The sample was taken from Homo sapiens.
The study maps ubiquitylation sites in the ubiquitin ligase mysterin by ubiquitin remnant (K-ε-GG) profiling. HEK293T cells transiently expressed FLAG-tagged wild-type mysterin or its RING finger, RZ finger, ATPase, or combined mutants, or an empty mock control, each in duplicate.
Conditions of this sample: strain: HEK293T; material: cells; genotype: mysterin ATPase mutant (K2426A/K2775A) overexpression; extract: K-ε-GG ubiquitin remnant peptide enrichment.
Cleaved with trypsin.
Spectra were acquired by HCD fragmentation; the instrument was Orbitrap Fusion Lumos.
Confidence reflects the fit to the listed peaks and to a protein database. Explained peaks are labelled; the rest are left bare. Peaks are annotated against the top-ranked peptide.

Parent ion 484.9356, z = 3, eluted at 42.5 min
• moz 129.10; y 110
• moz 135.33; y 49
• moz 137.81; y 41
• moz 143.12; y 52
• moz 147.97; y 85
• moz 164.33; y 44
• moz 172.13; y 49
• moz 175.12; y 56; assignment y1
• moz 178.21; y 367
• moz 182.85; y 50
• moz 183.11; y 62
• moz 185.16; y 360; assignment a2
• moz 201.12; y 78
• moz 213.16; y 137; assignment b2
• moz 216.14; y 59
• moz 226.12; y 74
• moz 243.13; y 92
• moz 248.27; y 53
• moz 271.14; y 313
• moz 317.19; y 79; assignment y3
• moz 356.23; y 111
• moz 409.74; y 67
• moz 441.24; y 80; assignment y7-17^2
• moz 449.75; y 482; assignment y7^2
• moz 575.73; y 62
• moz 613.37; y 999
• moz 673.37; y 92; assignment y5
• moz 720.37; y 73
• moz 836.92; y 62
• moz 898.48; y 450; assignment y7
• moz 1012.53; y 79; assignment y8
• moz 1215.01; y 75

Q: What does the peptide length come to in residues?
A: A total of 12 residues.

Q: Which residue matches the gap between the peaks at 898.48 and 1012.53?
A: The peaks are 114.05 apart, matching asparagine (N) with residue mass 114.04.

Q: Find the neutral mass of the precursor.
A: First m/z − 1.00728, then × 3: 1451.785 Da.

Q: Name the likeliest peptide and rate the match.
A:
  VLEVNPQNK[GG]AAR [confident, 99%]